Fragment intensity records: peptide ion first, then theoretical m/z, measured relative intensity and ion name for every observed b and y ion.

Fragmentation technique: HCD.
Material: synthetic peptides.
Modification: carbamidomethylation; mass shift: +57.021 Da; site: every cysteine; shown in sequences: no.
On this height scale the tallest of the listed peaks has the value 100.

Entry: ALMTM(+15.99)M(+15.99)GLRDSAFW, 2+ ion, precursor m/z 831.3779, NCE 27
[185.128,28] "b2"
[205.097,63] "y1"
[316.169,6] "b3"
[352.166,100] "y2"
[417.217,10] "b4"
[519.251,5] "b9 2+"
[576.764,12] "b10 2+"
[620.280,26] "b11 2+"
[623.273,5] "y10 2+"
[655.799,21] "b12 2+"
[673.797,13] "y11 2+"
[729.333,18] "b13 2+"
[739.317,18] "y12 2+"
[781.363,29] "y6"
[951.468,27] "y8"
[1037.494,5] "b9"
[1098.504,23] "y9"
[1239.553,10] "b11"
[1245.539,15] "y10"
[1310.590,74] "b12"
[1346.587,22] "y11"
[1457.659,19] "b13"
[1477.627,6] "y12"

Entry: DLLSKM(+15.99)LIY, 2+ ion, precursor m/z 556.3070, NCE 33
[182.081,100] "y1"
[229.118,71] "b2"
[295.165,14] "y2"
[342.202,13] "b3"
[352.686,13] "b6 2+"
[408.249,1] "y3"
[409.228,4] "b7 2+"
[429.234,7] "b4"
[442.252,3] "y7 2+"
[465.770,1] "b8 2+"
[555.285,1] "y4"
[557.329,12] "b5"
[683.380,4] "y5"
[704.365,24] "b6"
[770.412,12] "y6"
[817.449,40] "b7"
[883.496,7] "y7"
[930.533,7] "b8"

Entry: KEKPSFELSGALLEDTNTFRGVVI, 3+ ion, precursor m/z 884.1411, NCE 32
[132.102,27] "y1"
[231.170,74] "y2"
[242.150,12] "b4 2+"
[258.145,18] "b2"
[386.240,36] "b3"
[423.721,4] "b7 2+"
[480.263,17] "b8 2+"
[483.293,4] "b4"
[523.779,7] "b9 2+"
[543.361,16] "y5"
[552.290,22] "b10 2+"
[561.301,4] "y10 2+"
[570.325,10] "b5"
[587.809,100] "b11 2+"
[644.351,86] "b12 2+"
[690.430,32] "y6"
[700.893,38] "b13 2+"
[717.393,17] "b6"
[765.414,16] "b14 2+"
[774.425,7] "y14 2+"
[791.477,34] "y7"
[822.928,8] "b15 2+"
[846.436,28] "b7"
[846.452,28] "y16 2+"
[905.520,46] "y8"
[959.520,32] "b8"
[1006.568,54] "y9"
[1046.552,17] "b9"
[1103.573,18] "b10"
[1121.595,82] "y10"
[1132.582,5] "b20 2+"
[1133.092,10] "y21 2+"
[1161.092,22] "b21 2+"
[1174.610,58] "b11"
[1197.139,26] "y22 2+"
[1210.626,34] "b22 2+"
[1250.638,79] "y11"
[1260.161,6] "b23 2+"
[1287.694,36] "b12"
[1363.722,27] "y12"

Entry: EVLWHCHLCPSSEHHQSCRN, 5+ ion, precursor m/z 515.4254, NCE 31
[133.061,5] "y1"
[225.100,3] "y3 2+"
[229.118,9] "b2"
[289.162,4] "y2"
[401.175,45] "y6 2+"
[446.858,20] "y11 3+"
[449.193,17] "y3"
[469.704,56] "y7 2+"
[500.202,5] "y12 3+"
[534.225,17] "y8 2+"
[536.225,38] "y4"
[577.741,70] "y9 2+"
[618.276,3] "b9 2+"
[621.257,43] "y10 2+"
[636.926,13] "y15 3+"
[664.283,40] "y5"
[669.784,100] "y11 2+"
[682.613,39] "y16 3+"
[744.639,9] "y17 3+"
[749.799,16] "y12 2+"
[801.342,32] "y6"
[806.341,5] "y13 2+"
[874.871,9] "y14 2+"
[938.401,7] "y7"

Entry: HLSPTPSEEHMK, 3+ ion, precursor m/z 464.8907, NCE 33
[147.113,26] "y1"
[208.110,2] "y3 2+"
[218.121,2] "b4 2+"
[251.150,65] "b2"
[278.153,10] "y2"
[338.182,100] "b3"
[415.212,21] "y3"
[429.195,42] "y7 2+"
[435.235,4] "b4"
[536.283,30] "b5"
[544.255,14] "y4"
[673.297,20] "y5"
[760.329,52] "y6"
[857.382,72] "y7"

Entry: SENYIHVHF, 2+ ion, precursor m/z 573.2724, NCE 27
[166.086,24] "y1"
[217.082,89] "b2"
[303.145,61] "y2"
[331.125,50] "b3"
[402.214,29] "y3"
[408.214,4] "y6 2+"
[465.235,68] "y7 2+"
[490.733,32] "b8 2+"
[494.188,42] "b4"
[529.756,16] "y8 2+"
[539.273,96] "y4"
[607.272,7] "b5"
[652.357,87] "y5"
[744.331,17] "b6"
[815.420,53] "y6"
[843.400,21] "b7"
[929.463,100] "y7"

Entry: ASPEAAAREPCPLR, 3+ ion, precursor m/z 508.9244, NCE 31
[159.076,9] "b2"
[175.119,7] "y1"
[321.673,2] "y5 2+"
[385.256,3] "y3"
[464.245,2] "y7 2+"
[499.764,12] "y8 2+"
[535.282,24] "y9 2+"
[545.286,1] "y4"
[570.801,100] "y10 2+"
[635.322,86] "y11 2+"
[642.339,7] "y5"
[683.848,66] "y12 2+"
[727.364,2] "y13 2+"
[771.382,2] "y6"

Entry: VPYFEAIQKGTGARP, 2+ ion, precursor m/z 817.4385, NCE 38
[116.071,3] "y1"
[197.128,64] "b2"
[272.172,5] "y2"
[343.209,3] "y3"
[360.192,25] "b3"
[400.230,13] "y4"
[464.272,6] "y9 2+"
[499.791,10] "y10 2+"
[501.278,10] "y5"
[507.260,11] "b4"
[558.299,73] "y6"
[564.312,6] "y11 2+"
[636.303,7] "b5"
[637.846,24] "y12 2+"
[686.394,61] "y7"
[707.340,7] "b6"
[719.378,25] "y13 2+"
[767.904,37] "y14 2+"
[814.453,100] "y8"
[927.537,69] "y9"
[998.574,96] "y10"
[1127.617,80] "y11"
[1274.685,78] "y12"
[1437.749,55] "y13"
[1534.801,6] "y14"